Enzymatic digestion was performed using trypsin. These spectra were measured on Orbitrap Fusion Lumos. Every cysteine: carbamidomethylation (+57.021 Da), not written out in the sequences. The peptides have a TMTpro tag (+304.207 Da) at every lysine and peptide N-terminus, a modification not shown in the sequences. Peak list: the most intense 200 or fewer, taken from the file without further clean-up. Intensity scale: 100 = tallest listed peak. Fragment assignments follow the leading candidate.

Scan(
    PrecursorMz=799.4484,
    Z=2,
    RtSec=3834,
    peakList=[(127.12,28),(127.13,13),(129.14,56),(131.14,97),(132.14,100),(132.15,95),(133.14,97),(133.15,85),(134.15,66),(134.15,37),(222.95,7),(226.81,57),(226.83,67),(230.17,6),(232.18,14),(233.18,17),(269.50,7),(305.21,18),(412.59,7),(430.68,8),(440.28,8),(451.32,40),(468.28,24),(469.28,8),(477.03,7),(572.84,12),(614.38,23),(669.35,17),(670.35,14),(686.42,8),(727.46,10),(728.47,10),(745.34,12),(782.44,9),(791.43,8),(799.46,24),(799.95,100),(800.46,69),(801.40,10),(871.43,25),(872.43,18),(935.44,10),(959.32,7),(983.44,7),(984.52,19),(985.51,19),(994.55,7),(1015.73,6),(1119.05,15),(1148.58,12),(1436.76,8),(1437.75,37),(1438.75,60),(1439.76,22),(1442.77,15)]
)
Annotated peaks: 127.12 (tag reporter); 127.13 (tag reporter); 129.14 (tag reporter); 131.14 (tag reporter); 132.14 (tag reporter); 132.15 (tag reporter); 133.14 (tag reporter); 133.15 (tag reporter); 134.15 (tag reporter); 134.15 (tag reporter); 305.21 (intact tag); 440.28 (a1); 451.32 (y1); 468.28 (b1); 469.28 (b1 M+1); 614.38 (y2); 669.35 (b3); 670.35 (b3 M+1); 727.46 (y3); 871.43 (b5); 872.43 (b5 M+1); 984.52 (b6)
Best match: YSNMALYK, 95%
Modifications: only the fixed ones
Elemental formula: C61[13C]14H118N12[15N]4O19S
Calculated mass: 1596.8831 Da
Matched intensity: 57%
Cleavages seen: 5 of 7
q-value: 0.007
Order not fixed by the main ion series: S2-N3, M4-A5